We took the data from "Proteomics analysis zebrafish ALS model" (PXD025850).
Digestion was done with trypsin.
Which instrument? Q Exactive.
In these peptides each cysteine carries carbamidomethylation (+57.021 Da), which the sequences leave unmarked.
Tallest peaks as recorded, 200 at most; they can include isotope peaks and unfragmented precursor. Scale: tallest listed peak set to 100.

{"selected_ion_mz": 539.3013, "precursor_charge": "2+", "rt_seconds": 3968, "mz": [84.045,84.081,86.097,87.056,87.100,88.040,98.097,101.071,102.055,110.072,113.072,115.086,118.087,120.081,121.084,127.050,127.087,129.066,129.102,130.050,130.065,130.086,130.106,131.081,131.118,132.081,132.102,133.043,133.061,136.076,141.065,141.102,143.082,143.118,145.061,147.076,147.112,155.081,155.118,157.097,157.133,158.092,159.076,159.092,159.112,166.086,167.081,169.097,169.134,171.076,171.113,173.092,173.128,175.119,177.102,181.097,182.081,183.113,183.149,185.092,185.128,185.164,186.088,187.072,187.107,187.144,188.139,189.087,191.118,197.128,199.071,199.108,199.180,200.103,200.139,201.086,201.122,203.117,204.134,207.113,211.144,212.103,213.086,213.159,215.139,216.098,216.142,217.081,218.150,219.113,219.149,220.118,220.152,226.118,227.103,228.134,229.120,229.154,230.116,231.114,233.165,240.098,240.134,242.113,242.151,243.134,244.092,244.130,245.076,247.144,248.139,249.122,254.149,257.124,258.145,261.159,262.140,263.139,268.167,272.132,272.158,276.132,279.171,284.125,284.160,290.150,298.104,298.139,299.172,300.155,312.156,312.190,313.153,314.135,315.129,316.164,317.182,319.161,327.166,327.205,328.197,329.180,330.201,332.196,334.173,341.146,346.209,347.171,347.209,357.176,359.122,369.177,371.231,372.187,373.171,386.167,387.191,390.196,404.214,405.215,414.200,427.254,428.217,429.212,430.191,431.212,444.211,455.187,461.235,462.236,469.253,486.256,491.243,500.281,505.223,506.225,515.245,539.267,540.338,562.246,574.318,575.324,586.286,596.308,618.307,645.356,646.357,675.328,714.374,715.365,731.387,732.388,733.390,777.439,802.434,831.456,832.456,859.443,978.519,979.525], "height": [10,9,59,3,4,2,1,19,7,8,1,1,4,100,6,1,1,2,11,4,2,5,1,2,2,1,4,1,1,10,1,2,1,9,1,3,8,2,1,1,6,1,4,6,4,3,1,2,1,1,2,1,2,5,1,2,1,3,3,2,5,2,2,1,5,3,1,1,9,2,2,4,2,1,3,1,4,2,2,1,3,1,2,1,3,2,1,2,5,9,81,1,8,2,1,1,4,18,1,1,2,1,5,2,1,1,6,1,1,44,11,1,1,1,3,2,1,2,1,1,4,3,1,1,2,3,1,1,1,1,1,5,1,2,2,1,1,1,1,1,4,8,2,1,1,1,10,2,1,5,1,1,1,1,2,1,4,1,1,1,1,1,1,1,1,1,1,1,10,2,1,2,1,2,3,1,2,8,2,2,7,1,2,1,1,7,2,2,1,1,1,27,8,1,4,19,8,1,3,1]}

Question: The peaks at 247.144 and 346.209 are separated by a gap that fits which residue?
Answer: The difference is 99.065, which corresponds to valine (V), residue mass 99.068.

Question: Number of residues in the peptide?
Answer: Length: 10 residues.

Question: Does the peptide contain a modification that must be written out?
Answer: No, nothing to report.

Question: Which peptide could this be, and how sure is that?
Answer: VFVSALDQAK - high, 99%

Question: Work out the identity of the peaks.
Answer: immonium Q-NH3 (84.045); immonium K-NH3 (84.081); immonium L/I (86.097); immonium L/I isotope (87.100); immonium D (88.040); immonium Q (101.071); immonium F (120.081); immonium F isotope (121.084); y1-H2O+ (129.102); y1-NH3+ (130.086); int(SA-CO) (131.081); int(SA-H2O) (141.065); y1+ (147.112); int(AL-CO) (157.133); int(SA) (159.076); int(VS-CO) (159.112); int(VS-H2O) (169.097); int(AL) (185.128); int(VS) (187.107); int(QA) (200.103); y2-H2O+ (200.139); y2-NH3+ (201.122); int(DQ-CO) (216.098); y2+ (218.150); a2+ (219.149); a2+ isotope (220.152); int(LD) (229.120); int(VSA-H2O) (240.134); int(DQ) (244.092); b2+ (247.144); int(SAL-H2O) (254.149); int(VSA) (258.145); int(SAL) (272.158); int(ALD) (300.155); int(DQA) (315.129); int(FVS-H2O) (316.164); y3-H2O+ (328.197); y3-NH3+ (329.180); int(FVS) (334.173); b3+ (346.209); b3+ isotope (347.209); int(LDQ) (357.176); int(VSAL) (371.231); int(FVSA) (405.215); y4-NH3+ (444.211); y4+ (461.235); y4+ isotope (462.236); y5+ (574.318); y5+ isotope (575.324); y6+ (645.356); y6+ isotope (646.357); b7-H2O+ (714.374); y7-NH3+ (715.365); b7+ (732.388); b7+ isotope (733.390); y8+ (831.456); y8+ isotope (832.456); y9+ (978.519); y9+ isotope (979.525)

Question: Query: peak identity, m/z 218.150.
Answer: m/z 218.150 is identified as y2+, representing the last 2 residues (AK), charge 1+.

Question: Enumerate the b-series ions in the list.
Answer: b2, b3 and b7.

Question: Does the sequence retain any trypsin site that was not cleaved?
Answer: None.

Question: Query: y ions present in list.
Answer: y1, y2, y4, y5, y6, y8 and y9.